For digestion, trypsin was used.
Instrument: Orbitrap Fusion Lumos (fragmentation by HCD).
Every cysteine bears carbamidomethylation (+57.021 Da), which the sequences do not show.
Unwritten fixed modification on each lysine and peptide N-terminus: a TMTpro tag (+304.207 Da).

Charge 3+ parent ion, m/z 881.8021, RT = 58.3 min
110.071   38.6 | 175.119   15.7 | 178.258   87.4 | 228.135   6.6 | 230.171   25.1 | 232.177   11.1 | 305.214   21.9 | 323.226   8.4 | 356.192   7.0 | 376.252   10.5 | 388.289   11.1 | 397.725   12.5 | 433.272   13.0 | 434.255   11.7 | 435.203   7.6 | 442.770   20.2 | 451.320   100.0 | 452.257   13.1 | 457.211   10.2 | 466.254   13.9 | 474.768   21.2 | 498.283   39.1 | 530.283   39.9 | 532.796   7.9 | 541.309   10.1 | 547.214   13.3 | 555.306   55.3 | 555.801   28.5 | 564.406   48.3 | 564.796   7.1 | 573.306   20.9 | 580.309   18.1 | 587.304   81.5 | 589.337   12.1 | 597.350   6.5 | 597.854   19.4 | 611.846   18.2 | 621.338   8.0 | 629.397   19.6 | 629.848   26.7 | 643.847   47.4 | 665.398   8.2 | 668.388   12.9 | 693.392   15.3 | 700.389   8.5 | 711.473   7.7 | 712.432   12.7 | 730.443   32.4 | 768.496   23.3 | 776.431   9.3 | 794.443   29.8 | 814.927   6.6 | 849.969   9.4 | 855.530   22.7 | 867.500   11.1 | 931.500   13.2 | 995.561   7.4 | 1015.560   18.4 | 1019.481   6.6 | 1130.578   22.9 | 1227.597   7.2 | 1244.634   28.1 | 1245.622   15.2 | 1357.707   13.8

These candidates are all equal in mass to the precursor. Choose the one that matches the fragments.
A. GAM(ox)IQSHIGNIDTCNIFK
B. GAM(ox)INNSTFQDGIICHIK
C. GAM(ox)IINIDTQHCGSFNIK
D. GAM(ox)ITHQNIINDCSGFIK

Result: D, GAM(ox)ITHQNIINDCSGFIK.

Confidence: 99%
Interpreted peaks:
| m/z | ion |
|---|---|
| 110.071 | Imm-H |
| 228.135 | internal-NI |
| 305.214 | whole tag |
| 356.192 | internal-QNI |
| 433.272 | b2 |
| 451.320 | y1 |
| 466.254 | b6(2+) |
| 530.283 | b7(2+) |
| 564.406 | y2 |
| 580.309 | b3 |
| 587.304 | b8(2+) |
| 629.397 | b4-64 |
| 643.847 | b9(2+) |
| 665.398 | a4 |
| 693.392 | b4 |
| 700.389 | b10(2+) |
| 711.473 | y3 |
| 730.443 | b5-64 |
| 768.496 | y4 |
| 776.431 | b5-18 |
| 794.443 | b5 |
| 814.927 | b12(2+) |
| 855.530 | y5 |
| 867.500 | b6-64 |
| 931.500 | b6 |
| 995.561 | b7-64 |
| 1015.560 | y6 |
| 1130.578 | y7 |
| 1227.597 | y8-17 |
| 1244.634 | y8 |
| 1357.707 | y9 |